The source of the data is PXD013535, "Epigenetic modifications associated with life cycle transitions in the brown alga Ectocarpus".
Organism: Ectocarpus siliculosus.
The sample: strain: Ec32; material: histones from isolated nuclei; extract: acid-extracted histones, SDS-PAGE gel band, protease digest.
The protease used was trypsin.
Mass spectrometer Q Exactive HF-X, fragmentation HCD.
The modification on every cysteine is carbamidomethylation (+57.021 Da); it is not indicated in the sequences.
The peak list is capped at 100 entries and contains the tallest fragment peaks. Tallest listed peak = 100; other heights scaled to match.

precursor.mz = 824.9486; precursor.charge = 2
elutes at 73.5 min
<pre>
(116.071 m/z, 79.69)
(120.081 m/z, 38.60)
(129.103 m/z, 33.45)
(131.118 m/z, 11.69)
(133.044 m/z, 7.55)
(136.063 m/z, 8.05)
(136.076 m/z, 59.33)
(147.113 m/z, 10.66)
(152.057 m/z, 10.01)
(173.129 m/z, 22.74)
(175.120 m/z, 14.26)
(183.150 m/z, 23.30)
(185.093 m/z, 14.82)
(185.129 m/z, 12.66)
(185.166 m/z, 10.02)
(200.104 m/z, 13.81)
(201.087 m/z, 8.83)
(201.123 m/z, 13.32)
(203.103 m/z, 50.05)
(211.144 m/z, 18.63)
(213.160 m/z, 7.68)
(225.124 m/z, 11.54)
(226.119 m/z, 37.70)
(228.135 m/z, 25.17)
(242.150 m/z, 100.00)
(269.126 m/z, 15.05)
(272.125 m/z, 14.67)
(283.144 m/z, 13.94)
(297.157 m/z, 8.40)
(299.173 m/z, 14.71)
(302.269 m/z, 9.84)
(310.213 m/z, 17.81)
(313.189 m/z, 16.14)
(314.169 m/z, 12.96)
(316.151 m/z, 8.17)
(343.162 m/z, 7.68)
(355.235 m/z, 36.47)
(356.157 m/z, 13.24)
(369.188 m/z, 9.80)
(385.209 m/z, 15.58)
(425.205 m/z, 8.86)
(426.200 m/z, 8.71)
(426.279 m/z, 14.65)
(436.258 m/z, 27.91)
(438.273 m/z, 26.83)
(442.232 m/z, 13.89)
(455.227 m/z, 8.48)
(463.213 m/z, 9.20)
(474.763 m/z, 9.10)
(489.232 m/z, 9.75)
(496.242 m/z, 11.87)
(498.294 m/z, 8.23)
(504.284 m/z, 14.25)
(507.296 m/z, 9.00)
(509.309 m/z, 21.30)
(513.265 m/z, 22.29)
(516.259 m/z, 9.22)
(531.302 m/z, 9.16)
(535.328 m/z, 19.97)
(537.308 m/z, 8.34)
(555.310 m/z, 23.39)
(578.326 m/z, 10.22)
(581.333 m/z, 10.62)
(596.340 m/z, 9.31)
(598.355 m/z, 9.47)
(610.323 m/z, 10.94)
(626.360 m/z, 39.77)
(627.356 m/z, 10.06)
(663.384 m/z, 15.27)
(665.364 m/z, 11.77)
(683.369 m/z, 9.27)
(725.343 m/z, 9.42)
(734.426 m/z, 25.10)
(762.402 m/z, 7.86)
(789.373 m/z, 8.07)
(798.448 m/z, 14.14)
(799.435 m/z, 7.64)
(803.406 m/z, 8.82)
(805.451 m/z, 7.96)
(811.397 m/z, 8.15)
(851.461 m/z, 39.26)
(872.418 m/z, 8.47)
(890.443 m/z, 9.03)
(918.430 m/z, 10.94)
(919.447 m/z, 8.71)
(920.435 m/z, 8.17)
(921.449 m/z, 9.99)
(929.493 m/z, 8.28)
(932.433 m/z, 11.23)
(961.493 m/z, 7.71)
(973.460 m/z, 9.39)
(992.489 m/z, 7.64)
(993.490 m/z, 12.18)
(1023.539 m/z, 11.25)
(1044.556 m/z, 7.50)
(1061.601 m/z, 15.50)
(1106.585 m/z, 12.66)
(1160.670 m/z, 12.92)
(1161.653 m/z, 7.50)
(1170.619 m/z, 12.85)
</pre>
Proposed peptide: IQLAEAPQPIVQASSP
Est. probability: 99%
Alternatives: none in contention
Modified residues: none | Backbone bonds with an ion: 9 of 15 | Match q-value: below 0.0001 | Protein: Serine type protease, similar to Protease Do-like 1, chloroplast (Esi_0142_0050, D7FK95) | Species: Ectocarpus siliculosus
Fragment annotation:
| m/z | ion |
|---|---|
| 116.071 | y1 |
| 203.103 | y2 |
| 489.232 | y5 |
| 1023.539 | y10 |
| 242.150 | b2 |
| 355.235 | b3 |
| 555.310 | b5 |
| 626.360 | b6 |
| 851.461 | b8 |
| 1061.601 | b10 |
| 1160.670 | b11 |
| 185.093 | y2-18 |
| 272.125 | y3-18 |
| 343.162 | y4-18 |
| 683.369 | y7-18 |
| 225.124 | b2-17 |
| 537.308 | b5-18 |
| 598.355 | a6 |
| 297.157 | int APQ |
| 299.173 | int VQA |
| 310.213 | int PIV |
| 313.189 | int QLA |
| 385.209 | int LAEA |
| 426.200 | int EAPQ |
| 436.258 | int PQPI |
| 438.273 | int QPIV |
| 442.232 | int QLAE |
| 509.309 | int PIVQA |
| 535.328 | int PQPIV |
| 596.340 | int PIVQAS |
| 663.384 | int PQPIVQ |